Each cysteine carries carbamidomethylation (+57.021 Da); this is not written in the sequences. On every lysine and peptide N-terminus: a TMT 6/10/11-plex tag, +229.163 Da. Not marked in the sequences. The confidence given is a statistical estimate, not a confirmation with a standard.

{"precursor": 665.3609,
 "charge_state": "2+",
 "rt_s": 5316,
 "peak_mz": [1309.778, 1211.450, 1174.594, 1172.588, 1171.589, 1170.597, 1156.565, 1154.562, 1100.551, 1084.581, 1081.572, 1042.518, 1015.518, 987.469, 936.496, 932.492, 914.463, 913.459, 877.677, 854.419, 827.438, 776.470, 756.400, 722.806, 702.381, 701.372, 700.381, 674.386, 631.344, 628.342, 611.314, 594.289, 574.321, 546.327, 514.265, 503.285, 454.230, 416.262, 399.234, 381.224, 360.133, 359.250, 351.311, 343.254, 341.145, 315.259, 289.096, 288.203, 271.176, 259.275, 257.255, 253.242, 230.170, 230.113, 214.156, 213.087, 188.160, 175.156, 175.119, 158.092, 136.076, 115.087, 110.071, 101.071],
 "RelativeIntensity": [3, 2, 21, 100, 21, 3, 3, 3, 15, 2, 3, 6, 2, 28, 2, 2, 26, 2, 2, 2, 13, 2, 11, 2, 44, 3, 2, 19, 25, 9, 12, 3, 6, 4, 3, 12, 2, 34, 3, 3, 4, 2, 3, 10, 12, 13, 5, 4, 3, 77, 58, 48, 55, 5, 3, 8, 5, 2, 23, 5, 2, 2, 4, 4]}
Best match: LCAGAPDQLR (confidence 99%)
Mods: only the fixed ones
Calculated monoisotopic mass: 1328.7074 Da
Explained intensity: 48%
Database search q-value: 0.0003
Protein match: Myosin VI (MGAL_10B023042, A0A8B6H0Z6)
Protein positions: 252-261
Observed mass: 1328.707 Da
Order taken from the database: P6-D7
Assignments: 230.170 [whole tag], 702.381 [b5], 416.262 [y3], 987.469 [y9], 914.463 [b7], 631.344 [b4], 175.119 [y1], 674.386 [a5], 827.438 [y8], 315.259 [a1], 611.314 [y5-NH3], 341.145 [internal PDQ], 503.285 [b2], 756.400 [y7], 343.254 [b1], 628.342 [y5], 1042.518 [b8], 574.321 [b3], 289.096 [internal CAG], 158.092 [y1-NH3], 288.203 [y2], 360.133 [internal CAGA], 546.327 [a3], 101.071 [immonium Q], 271.176 [y2-NH3], 514.265 [y4-NH3], 399.234 [y3-NH3], 454.230 [internal PDQL]

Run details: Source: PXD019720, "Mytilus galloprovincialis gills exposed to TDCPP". The sample comes from Mytilus galloprovincialis. Recorded for this sample: run type: fraction series; material: gills; mixed conditions: control, solvent control (acetone) and TDCPP 10 µg/L at 7 and 28 days; extract: high pH reversed-phase peptide fraction; fraction: fraction 4. Protease for the digest: trypsin. Data were collected on LTQ Orbitrap Elite.